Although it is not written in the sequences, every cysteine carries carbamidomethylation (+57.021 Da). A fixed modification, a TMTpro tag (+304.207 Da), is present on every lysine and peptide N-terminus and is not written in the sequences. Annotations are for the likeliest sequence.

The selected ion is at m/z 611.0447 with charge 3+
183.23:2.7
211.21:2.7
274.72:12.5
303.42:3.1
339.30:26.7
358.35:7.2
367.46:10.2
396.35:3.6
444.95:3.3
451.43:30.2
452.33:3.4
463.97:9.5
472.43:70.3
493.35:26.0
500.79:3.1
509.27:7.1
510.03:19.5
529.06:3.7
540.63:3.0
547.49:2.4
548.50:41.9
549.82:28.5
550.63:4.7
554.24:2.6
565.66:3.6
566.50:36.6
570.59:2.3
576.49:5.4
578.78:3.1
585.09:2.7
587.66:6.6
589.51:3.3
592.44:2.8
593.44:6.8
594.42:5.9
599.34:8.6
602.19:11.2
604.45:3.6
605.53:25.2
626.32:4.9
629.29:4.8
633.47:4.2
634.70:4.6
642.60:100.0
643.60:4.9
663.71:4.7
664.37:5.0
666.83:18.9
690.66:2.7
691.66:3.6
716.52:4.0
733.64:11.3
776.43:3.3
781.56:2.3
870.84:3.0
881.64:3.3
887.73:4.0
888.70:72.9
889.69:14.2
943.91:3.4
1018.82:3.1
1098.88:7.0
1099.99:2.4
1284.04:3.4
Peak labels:
274.72: y2^2
303.42: y3^2
367.46: y4^2
444.95: b5^2
451.43: y1
452.33: y1 13C
472.43: y6^2
493.35: b6^2
529.06: y7^2
548.50: y2
549.82: b7^2
605.53: y3
633.47: b9-H2O^2
642.60: b9^2
716.52: y4-NH3
733.64: y4
888.70: b5
889.69: b5 13C
1098.88: b7
1099.99: b7 13C
Putative IDs:
1. ILEDLPIQGPK - near certain
Theoretical neutral mass: 1830.1112 Da
Precursor mass error: +0.6 ppm
Intensity explained: 63%
Cleavages seen: 7 of 10
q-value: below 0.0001
Protein: Spatacsin (SPG11, Q96JI7)
Precursor neutral mass: 1830.112 Da
Order taken from the database: I1-D4

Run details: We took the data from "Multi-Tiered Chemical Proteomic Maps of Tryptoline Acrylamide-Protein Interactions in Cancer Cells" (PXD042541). Organism: Homo sapiens. Experimental condition: strain: Ramos; material: cells. Digested with trypsin. The spectra were recorded with CID fragmentation. The fragment scans are low resolution (about ±0.5 m/z).